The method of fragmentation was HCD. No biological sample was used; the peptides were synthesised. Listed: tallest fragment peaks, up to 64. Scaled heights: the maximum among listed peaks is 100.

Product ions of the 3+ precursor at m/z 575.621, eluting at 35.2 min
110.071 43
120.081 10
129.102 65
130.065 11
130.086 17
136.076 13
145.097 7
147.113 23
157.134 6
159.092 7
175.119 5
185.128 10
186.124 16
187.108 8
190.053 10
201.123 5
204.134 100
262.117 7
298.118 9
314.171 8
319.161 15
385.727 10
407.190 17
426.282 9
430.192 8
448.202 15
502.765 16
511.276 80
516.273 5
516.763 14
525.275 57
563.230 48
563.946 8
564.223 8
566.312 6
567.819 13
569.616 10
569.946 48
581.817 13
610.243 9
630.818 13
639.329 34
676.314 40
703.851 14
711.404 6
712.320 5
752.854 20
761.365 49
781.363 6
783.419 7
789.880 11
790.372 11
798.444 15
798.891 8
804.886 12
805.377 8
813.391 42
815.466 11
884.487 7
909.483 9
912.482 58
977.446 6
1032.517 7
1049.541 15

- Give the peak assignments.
  y1 +K (147.11) | y2 +G (204.13) | y3 +D (319.16) | y4 +E (448.20) | y5 +D (563.23) | y6 +I (676.31) | y7++ +H (407.19) | y13++ (813.39) | b4 (426.28) | b6 +WW (798.44) | b7 +N (912.48) | b8 +H (1049.54) | b8++ (525.28) | b9++ +I (581.82) | b10++ +D (639.33) | b11++ +E (703.85) | b12++ +D (761.37) | b13++ +G (789.88) | y1-NH3 (130.09) | y2-H2O (186.12) | y2-NH3 (187.11) | y4-H2O (430.19) | y13-NH3++ (804.89) | b8-NH3 (1032.52) | b8-H2O++ (516.27) | b8-NH3++ (516.76) | b10-NH3++ (630.82) | b12-NH3++ (752.85) | b13-NH3++ (781.36) | a2 (129.10) | a7 (884.49) | p-H2O+++ (569.62) | p-NH3+++ (569.95) | imm(H) (110.07) | imm(W) (159.09)

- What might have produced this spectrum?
    VGLRWWNHIDEDGK	0.99